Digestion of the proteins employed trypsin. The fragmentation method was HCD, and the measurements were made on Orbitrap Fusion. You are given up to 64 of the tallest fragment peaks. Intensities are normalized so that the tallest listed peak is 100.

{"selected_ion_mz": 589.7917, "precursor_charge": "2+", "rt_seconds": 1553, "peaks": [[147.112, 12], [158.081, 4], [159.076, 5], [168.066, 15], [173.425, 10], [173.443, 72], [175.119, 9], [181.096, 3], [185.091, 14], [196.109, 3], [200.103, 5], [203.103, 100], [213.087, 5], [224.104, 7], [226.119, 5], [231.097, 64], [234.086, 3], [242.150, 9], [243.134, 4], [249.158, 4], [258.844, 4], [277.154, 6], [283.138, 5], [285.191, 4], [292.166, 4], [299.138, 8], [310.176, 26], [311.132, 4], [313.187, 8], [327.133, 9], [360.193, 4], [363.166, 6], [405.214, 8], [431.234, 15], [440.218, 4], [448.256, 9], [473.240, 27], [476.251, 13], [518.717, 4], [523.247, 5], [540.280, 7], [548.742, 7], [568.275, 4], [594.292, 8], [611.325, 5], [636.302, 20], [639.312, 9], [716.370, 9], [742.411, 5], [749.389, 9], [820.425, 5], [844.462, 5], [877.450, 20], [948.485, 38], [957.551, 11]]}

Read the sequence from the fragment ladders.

With a charge of 2+, the precursor at m/z 589.7917 amounts to 1177.569 Da as a neutral molecule.

The y series goes from the C-terminus, and its starting value is water plus a proton (19.018):
y1 147.112: +128.094 = K
y2 310.176: +163.064 = Y
y3 473.240: +163.064 = Y
y4 636.302: +163.062 = Y
y5 749.389: +113.087 = L/I
y6 820.425: +71.036 = A
y7 877.450: +57.025 = G
y8 948.485: +71.035 = A
Remainder from the last y ion to MH+: 230.09 = possibly E + T, or M + V (order not shown)

These singly charged ions give only part of the sequence: [gap 230.09]AGALYYYK. Mass does not tell L from I, so L stands for either.

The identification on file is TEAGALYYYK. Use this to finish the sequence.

- TE: calculated 230.090, observed 230.09
The peptide's calculated mass is 1177.566 Da.

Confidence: very high
Fragment assignments: y1 (147.112), y2 (310.176), y3 (473.240), y4 (636.302), y5 (749.389), y6 (820.425), y7 (877.450), y8 (948.485), b2 (231.097), y2-H2O (292.166), b2-H2O (213.087), a2 (203.103), internal AGA (200.103), internal GAL (242.150), internal LY-CO (249.158), internal LY (277.154), internal YY-CO (299.138), internal AGAL (313.187), internal YY (327.133), internal GALY (405.214), internal LYY (440.218)